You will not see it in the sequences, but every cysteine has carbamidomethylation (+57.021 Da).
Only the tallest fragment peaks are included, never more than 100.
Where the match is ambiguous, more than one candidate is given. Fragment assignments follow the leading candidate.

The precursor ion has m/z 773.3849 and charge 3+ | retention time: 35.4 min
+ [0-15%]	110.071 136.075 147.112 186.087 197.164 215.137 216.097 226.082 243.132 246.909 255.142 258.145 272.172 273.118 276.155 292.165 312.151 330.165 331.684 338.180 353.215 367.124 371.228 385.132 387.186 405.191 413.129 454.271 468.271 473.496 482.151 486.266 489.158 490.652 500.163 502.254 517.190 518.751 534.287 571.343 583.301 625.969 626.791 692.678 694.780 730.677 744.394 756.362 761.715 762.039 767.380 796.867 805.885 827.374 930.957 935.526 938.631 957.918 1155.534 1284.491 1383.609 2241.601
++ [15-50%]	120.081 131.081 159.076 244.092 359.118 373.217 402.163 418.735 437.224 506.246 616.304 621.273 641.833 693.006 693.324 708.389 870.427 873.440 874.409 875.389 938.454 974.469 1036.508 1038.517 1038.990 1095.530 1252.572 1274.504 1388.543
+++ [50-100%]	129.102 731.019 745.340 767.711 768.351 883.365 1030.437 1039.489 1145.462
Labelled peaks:
| m/z | ion |
|---|---|
| 272.17 | y2 |
| 373.22 | y3 |
| 502.25 | y4 |
| 616.30 | y5 |
| 745.34 | y6 |
| 873.44 | y7 |
| 437.22 | y7++ |
| 1036.51 | y8 |
| 518.75 | y8++ |
| 1252.57 | y10 |
| 626.79 | y10++ |
| 1383.61 | y11 |
| 805.89 | y13++ |
| 874.41 | y14++ |
| 930.96 | y15++ |
| 974.47 | y16++ |
| 1038.99 | y17++ |
| 1095.53 | y18++ |
| 371.23 | b3 |
| 571.34 | b5 |
| 418.74 | b7++ |
| 935.53 | b8 |
| 468.27 | b8++ |
| 641.83 | b11++ |
| 255.14 | y2-NH3 |
| 796.87 | y13-H2O++ |
| 353.22 | b3-H2O |
| 767.38 | p-H2O+++ |
| 767.71 | p-NH3+++ |
| 330.17 | int(LES) |
| 338.18 | int(SIH) |
| 110.07 | imm(H) |
| 136.08 | imm(Y) |
| 1039.49 | y17++ isotope |
Candidate peptides:
#1 KLESIHQVMSEYKENETPR (confident)
Modifications: none
Theoretical neutral mass: 2317.1372 Da
Explained intensity: 34%
Bond coverage: 16 of 18
Source protein: Putative ankyrin repeat domain-containing protein 26-like protein (ANKRD26P1, Q6NSI1)
Residues: 212-230
Protein's organism: Homo sapiens
Stretches of unproven order: S10-E11, P18-R19
Likely co-fragmented peptide: SANEDFDFDTEEK, charge 2, m/z 773.81; its peaks: y1 147.11, b2 159.08, b3 273.12, y2 276.16, b4 402.16, y4 506.25, b5 517.19, y5 621.27, y7 883.37, y8 1030.44, y9 1145.46, y10 1274.50, y11 1388.54

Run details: organism=Homo sapiens. Ions fragmented via HCD.